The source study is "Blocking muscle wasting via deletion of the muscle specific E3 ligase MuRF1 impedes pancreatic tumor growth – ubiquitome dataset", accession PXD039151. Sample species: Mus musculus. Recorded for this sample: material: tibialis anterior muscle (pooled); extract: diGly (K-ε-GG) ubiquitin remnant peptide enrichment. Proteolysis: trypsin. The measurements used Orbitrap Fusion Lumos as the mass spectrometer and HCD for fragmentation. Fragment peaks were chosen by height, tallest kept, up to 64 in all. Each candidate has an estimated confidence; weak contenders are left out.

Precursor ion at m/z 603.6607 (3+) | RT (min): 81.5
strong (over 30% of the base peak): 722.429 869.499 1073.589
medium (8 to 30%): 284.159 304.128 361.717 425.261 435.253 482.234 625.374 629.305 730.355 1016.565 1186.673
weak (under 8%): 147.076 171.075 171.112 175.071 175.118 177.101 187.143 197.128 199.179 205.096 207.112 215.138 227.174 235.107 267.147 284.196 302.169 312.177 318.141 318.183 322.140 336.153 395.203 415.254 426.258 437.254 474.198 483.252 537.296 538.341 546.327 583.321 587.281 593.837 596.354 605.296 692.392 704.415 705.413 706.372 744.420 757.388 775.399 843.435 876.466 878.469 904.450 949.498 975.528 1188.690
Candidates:
1. SSFSTLLGFFPSIIHR (99%)
Modifications: none
Formula: C86H129N21O22
Calculated monoisotopic mass: 1807.9621 Da
Error: -1.0 ppm
Explained intensity: 81%
Bonds covered: 12 of 15
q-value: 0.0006
Precursor neutral mass: 1807.960 Da
Specificity: one end was not made by the enzyme
Order taken from the database: S4-L6
Annotation: 147.076: a2 | 171.112: int(LG) | 175.071: b2 | 175.118: y1 | 177.101: int(GF-CO) | 187.143: int(TL-CO) | 197.128: int(TL-H2O) | 199.179: int(LL-CO) | 205.096: int(GF) | 207.112: int(SF-CO) | 215.138: int(TL) | 227.174: int(LL) | 235.107: int(SF) | 284.159: int(STL-H2O) | 284.196: int(LLG) | 302.169: int(STL) | 304.128: b3-H2O | 312.177: y2 | 318.141: int(FST-H2O) | 318.183: int(LGF) | 322.140: b3 | 336.153: int(FST) | 361.717: y6++ | 415.254: int(STLL) | 425.261: y3 | 435.253: y7++ | 537.296: y9++ | 538.341: y4 | 593.837: y10++ | 605.296: b6-H2O | 625.374: y5 | 692.392: y12-NH3++ | 704.415: y6-H2O | 722.429: y6 | 744.420: y13++ | 775.399: b8-H2O | 869.499: y7 | 1016.565: y8 | 1073.589: y9 | 1186.673: y10